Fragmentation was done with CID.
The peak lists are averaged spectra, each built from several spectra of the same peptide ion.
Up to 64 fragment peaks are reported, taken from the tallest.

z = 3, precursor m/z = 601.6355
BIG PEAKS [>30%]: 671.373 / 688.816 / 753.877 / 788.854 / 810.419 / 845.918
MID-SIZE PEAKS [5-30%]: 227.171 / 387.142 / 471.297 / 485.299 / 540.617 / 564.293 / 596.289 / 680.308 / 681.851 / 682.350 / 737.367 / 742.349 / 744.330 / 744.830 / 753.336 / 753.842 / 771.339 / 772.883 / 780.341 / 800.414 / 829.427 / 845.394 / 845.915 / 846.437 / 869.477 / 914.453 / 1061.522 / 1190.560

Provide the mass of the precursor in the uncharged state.
(m/z − 1.00728) × 3 = 1801.885 Da.

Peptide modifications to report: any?
Modifications to report: none.

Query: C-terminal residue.
It is lysine (K).

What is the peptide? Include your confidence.
#1 LLAEGEEFNEAEARPK (near certain)

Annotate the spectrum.
y14(2+) 788.854, y6 671.373, y12(2+) 688.816, y13(2+) isotope 753.842, y8 914.453, y15(2+) 845.394, y7 800.414, y13(2+) 753.336, y4 471.297, y9 1061.522, y13-H2O(2+) isotope 744.830, b7 742.349, y12-NH3(2+) 680.308, b2 227.171, y13-H2O(2+) 744.330, y10 1190.560, internal AEGE 387.142

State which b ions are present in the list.
b2 and b7.